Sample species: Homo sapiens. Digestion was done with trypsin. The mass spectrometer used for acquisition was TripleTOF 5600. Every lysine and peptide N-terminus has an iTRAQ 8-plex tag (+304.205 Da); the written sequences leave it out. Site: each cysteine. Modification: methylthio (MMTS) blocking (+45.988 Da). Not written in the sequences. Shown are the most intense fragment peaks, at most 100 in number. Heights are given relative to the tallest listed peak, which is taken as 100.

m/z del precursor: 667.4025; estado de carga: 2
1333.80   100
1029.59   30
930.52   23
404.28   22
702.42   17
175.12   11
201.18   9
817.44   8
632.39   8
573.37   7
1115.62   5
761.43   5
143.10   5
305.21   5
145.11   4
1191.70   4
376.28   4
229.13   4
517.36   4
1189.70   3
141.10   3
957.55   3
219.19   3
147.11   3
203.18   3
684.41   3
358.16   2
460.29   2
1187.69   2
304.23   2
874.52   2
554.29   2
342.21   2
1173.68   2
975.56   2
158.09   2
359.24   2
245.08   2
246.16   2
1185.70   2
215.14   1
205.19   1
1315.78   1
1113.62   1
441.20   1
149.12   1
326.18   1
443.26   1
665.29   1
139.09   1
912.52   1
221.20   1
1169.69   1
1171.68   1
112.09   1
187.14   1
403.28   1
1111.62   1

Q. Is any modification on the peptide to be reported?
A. Negative.

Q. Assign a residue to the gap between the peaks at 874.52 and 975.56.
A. Between the peaks lies a gap of 101.04, matching threonine (T), for which the residue mass is 101.05.

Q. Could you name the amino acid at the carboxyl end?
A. R, arginine.

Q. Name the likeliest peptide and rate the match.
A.
1. VLDELTLAR 99%

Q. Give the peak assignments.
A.
mz,ion
112.09,immonium R-NH3
158.09,y1-NH3
175.12,y1
229.13,y2-NH3
246.16,y2
305.21,intact tag
342.21,y3-NH3
358.16,LDE internal
359.24,y3
376.28,a1
404.28,b1
443.26,y4-NH3
460.29,y4
517.36,b2
573.37,y5
632.39,b3
684.41,y6-H2O
702.42,y6
761.43,b4
817.44,y7
874.52,b5
912.52,y8-H2O
930.52,y8
957.55,b6-H2O
975.56,b6
1333.80,prec